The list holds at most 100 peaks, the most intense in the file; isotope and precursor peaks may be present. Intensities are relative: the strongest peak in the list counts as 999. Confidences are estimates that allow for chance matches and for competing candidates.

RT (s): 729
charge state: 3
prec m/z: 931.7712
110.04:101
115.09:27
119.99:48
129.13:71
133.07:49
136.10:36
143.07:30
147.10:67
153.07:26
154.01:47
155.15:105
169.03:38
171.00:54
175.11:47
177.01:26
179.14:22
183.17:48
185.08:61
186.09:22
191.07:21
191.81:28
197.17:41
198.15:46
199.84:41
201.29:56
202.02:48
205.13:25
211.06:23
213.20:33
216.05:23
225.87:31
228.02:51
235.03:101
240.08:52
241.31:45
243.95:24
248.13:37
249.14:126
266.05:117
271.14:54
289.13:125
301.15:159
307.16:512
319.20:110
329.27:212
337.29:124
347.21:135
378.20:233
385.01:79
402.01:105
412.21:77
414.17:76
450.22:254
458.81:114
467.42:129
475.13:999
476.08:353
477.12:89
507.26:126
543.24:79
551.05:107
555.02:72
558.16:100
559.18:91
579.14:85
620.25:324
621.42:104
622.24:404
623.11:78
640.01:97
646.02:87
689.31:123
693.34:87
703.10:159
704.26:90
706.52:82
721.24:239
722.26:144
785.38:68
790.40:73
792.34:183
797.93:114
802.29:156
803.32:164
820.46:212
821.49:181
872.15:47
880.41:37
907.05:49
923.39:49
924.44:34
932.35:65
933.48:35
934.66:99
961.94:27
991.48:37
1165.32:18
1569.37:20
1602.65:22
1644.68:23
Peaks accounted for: 110.04 is Imm-H, 119.99 is Imm-F, 129.13 is y1-H2O, 147.10 is y1, 154.01 is y2++, 169.03 is b3++, 248.13 is b2-H2O, 249.14 is b2-NH3, 266.05 is b2, 289.13 is y2-H2O, 307.16 is y2, 319.20 is b3-H2O, 337.29 is b3, 347.21 is y6++, 378.20 is y3, 450.22 is b4, 467.42 is b9++, 475.13 is y4, 476.08 is y4 isotope, 507.26 is b5, 620.25 is b6, 621.42 is b6 isotope, 622.24 is y5, 623.11 is y5 isotope, 640.01 is b13++, 693.34 is y6, 721.24 is b7, 722.26 is b7 isotope, 802.29 is y14++, 803.32 is b8-NH3, 820.46 is b8, 872.15 is b17++, 923.39 is y8, 924.44 is y8 isotope, 1602.65 is y14
Putative peptide: HQALGITVLGSNSMVSM(+15.99)QDDAFPAC(+57.02)K (prob. 55%) or HQALGITVLGSNSM(+15.99)VSMQDDAFPAC(+57.02)K (prob. 45%)
Too few site-determining ions to place the modification firmly.
Precursor neutral mass: 2792.292 Da

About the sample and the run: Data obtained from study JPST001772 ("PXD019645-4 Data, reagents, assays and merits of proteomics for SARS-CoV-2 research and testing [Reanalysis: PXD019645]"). Proteins were digested with trypsin. Tandem mass spectra were obtained on Orbitrap Fusion Lumos. MS2 resolution: low (0.5 m/z tolerance).